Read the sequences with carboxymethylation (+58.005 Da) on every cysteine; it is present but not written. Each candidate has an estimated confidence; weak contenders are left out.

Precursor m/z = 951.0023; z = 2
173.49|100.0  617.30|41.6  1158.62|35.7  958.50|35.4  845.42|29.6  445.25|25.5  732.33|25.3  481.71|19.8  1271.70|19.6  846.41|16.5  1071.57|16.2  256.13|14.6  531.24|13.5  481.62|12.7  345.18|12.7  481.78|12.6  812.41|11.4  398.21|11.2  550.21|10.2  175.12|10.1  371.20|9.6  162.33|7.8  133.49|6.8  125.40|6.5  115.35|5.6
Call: SSVAADVISLLLN(deam)GDGGVGR (0.99)
Modifications: deamidation on N13 | Calculated mass: 1899.9902 Da | Error: -0.1 ppm | Cleavages seen: 11 of 19 | From protein: Thrombomodulin (THBD, P07204) | Protein positions: 64-83 | Species: Homo sapiens | Neutral mass: 1899.990 Da | Order not fixed by the main ion series: S1-A4, A5-D6, G14-D15, G16-G19
What each peak is: [(617.30, "y7"), (1158.62, "y12"), (958.50, "y10"), (845.42, "y9"), (445.25, "y5"), (732.33, "y8"), (1271.70, "y13"), (1071.57, "y11"), (256.13, "b3-H2O"), (531.24, "b6"), (345.18, "b4"), (812.41, "b9-H2O"), (398.21, "b5-H2O"), (175.12, "y1"), (371.20, "y4-NH3")]

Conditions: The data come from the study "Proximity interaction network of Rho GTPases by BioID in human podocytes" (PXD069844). The biological material was derived from Homo sapiens. Protein cleavage by trypsin. The mass spectrometer used for acquisition was Orbitrap Fusion.